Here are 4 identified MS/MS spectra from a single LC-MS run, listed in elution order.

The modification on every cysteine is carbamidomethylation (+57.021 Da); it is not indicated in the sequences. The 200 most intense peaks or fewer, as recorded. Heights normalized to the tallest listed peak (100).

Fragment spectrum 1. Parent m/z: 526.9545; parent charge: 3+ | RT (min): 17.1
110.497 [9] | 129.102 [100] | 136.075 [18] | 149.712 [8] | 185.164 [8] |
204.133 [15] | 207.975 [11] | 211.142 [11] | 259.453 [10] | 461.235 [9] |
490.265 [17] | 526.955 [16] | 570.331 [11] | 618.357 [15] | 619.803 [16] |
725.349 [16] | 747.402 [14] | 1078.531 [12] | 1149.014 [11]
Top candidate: KVINDYVEKGTQGK
Match confidence: good
Close rivals: none in contention
Peak assignments: [(129.102, "y1-H2O"), (136.075, "Imm-Y"), (204.133, "y2"), (211.142, "b2-NH3"), (490.265, "y5"), (526.955, "p+++"), (570.331, "b5"), (618.357, "y6"), (619.803, "y11++"), (747.402, "y7")]

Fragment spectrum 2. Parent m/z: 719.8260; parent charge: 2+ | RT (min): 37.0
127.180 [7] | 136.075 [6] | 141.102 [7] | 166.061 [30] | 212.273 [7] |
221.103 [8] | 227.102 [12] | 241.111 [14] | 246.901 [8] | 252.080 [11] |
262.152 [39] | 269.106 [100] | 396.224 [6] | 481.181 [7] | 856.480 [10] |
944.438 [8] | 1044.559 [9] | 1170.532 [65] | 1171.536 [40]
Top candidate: MHPELGSFYDSR
Match confidence: good
Close rivals: none in contention
Peak assignments: [(136.075, "Imm-Y"), (227.102, "int. PE"), (241.111, "a2"), (262.152, "y2"), (269.106, "b2"), (944.438, "y8"), (1170.532, "y10"), (1171.536, "y10 M+1")]

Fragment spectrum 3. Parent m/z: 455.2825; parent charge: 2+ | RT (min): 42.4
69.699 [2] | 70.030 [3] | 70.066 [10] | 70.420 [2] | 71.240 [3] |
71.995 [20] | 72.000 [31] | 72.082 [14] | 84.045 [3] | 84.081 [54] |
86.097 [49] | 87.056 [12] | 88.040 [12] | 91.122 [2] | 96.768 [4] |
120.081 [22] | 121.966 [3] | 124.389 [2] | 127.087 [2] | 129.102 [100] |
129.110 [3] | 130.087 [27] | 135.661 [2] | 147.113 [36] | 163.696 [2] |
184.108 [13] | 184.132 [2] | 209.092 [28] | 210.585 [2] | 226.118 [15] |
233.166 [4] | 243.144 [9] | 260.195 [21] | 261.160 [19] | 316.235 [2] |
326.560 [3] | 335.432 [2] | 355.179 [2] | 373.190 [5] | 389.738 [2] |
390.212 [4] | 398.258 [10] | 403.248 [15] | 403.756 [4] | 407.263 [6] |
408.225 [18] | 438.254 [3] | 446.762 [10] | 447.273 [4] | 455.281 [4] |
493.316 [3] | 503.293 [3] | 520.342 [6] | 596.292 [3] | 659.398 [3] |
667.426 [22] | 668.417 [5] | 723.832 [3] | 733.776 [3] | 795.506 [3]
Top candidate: NKFLFLK
Match confidence: firm
Close rivals: none in contention
Peak assignments: [(84.081, "Imm-K-NH3"), (86.097, "Imm-L/I"), (87.056, "a1"), (120.081, "Imm-F"), (129.102, "y1-H2O"), (130.087, "y1-NH3"), (147.113, "y1"), (226.118, "b2-NH3"), (243.144, "b2"), (260.195, "y2"), (373.190, "b3-NH3"), (389.738, "y6-NH3++"), (390.212, "b3"), (398.258, "y6++"), (407.263, "y3"), (408.225, "int. FLF"), (446.762, "p-NH3++"), (455.281, "p++"), (503.293, "b4"), (520.342, "y4"), (667.426, "y5"), (795.506, "y6")]

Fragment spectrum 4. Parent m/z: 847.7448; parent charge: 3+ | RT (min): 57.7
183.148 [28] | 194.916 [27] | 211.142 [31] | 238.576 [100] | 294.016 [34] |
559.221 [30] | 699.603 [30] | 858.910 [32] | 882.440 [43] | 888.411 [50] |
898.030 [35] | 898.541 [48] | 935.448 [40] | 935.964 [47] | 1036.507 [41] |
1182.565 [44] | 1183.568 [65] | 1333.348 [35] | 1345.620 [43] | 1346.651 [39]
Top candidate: IPATCEPIQSVYFFSGDKYYR
Match confidence: good
Close rivals: none in contention
Peak assignments: [(183.148, "a2"), (211.142, "b2"), (882.440, "b8"), (888.411, "y7"), (935.448, "y15++"), (1182.565, "y9"), (1345.620, "y10")]

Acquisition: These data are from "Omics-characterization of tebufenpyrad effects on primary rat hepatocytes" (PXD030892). Material from Rattus norvegicus was analysed. Cells lysed in IP lysis buffer; media proteins acetone-precipitated; urea denaturation, TCEP reduction, iodoacetamide alkylation, trypsin digestion, C18 tip desalting; LC-MS/MS on Q Exactive. Sample details: treatment: vehicle (DMSO); dose: 0 µM (1% DMSO); time: 24 h. Proteolysis was carried out with trypsin. The experiment used Q Exactive as its mass spectrometer.